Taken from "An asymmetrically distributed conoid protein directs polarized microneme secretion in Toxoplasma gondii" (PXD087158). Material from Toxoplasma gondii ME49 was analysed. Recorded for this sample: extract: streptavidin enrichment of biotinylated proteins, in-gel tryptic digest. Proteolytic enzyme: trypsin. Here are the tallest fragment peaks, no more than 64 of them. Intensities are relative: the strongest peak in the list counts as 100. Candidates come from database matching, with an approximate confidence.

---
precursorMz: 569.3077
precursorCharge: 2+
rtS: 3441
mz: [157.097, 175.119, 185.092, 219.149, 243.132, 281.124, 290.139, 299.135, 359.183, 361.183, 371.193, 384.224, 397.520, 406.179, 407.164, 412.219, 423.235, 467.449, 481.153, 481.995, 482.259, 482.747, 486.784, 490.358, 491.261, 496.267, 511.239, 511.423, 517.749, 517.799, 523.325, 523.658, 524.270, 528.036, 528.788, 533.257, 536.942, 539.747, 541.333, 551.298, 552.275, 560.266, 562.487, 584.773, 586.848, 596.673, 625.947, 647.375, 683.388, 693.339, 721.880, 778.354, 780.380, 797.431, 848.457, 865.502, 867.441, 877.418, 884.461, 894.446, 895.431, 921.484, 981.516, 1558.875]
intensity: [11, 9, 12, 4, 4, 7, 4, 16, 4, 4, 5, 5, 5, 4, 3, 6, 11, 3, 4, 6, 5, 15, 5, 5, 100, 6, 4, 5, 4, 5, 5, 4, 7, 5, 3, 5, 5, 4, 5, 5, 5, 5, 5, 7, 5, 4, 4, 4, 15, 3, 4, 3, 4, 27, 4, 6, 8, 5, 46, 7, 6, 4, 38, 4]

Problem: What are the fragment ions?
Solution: 157.097 -> b2, 175.119 -> y1, 185.092 -> internal PS, 281.124 -> internal PSN-H2O, 299.135 -> internal PSN, 412.219 -> internal PSNI, 423.235 -> y3, 482.259 -> y8-H2O(2+), 482.747 -> y8-NH3(2+), 491.261 -> y8(2+), 683.388 -> y5, 797.431 -> y6, 867.441 -> y7-NH3, 884.461 -> y7, 981.516 -> y8

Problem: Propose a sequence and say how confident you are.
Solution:
* GVPSNIFTFR - 0.99

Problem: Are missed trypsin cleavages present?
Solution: Missed cleavages: none.

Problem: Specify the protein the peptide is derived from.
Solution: monodehydroascorbate reductase (NADH) (TGME49_255890, S8F0H7), residues 368 to 377.

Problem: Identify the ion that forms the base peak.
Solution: You are looking at y8(2+) at m/z 491.261, which corresponds to the last 8 residues (PSNIFTFR), charge 2+.

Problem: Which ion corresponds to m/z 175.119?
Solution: At m/z 175.119 the ion is y1, which denotes the last residue (R), charge 1+.